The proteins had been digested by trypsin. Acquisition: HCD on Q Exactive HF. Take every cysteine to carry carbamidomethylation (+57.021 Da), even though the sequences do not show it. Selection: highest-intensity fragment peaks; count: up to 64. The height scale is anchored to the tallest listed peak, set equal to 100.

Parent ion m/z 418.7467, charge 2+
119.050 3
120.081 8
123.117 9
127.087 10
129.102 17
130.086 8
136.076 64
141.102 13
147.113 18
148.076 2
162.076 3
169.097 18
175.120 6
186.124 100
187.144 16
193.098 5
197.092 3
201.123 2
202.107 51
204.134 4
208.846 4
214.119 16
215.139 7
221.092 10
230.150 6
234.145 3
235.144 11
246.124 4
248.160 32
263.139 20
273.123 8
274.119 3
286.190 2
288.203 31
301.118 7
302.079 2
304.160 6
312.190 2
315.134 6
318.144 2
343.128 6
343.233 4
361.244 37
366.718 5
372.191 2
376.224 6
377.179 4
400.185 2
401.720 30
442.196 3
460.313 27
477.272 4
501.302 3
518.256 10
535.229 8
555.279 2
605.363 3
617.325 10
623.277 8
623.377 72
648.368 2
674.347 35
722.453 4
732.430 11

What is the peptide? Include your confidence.
- NVYVLTK (prob. 0.99)

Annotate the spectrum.
129.10 (y1-H2O); 130.09 (y1-NH3); 136.08 (Imm-Y); 147.11 (y1); 186.12 (a2); 187.14 (internal-LT-CO); 197.09 (b2-NH3); 214.12 (b2); 215.14 (internal-LT); 230.15 (y2-H2O); 235.14 (internal-VY-CO); 248.16 (y2); 263.14 (internal-VY); 312.19 (y5^2+); 343.23 (y3-H2O); 361.24 (y3); 376.22 (internal-YVL); 377.18 (b3); 460.31 (y4); 477.27 (internal-YVLT); 605.36 (y5-H2O); 623.38 (y5)

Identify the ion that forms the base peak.
The signal at m/z 186.124 corresponds to a2, namely the first 2 residues (NV), charge 1+, minus CO.

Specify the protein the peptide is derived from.
Pyrimidine-specific ribonucleoside hydrolase RihA (BSQ49_11080, A0A3Q8CY80, Liquorilactobacillus hordei), residues 286 to 292.

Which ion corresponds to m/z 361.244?
The peak at m/z 361.244 belongs to y3, i.e. the last 3 residues (LTK), charge 1+.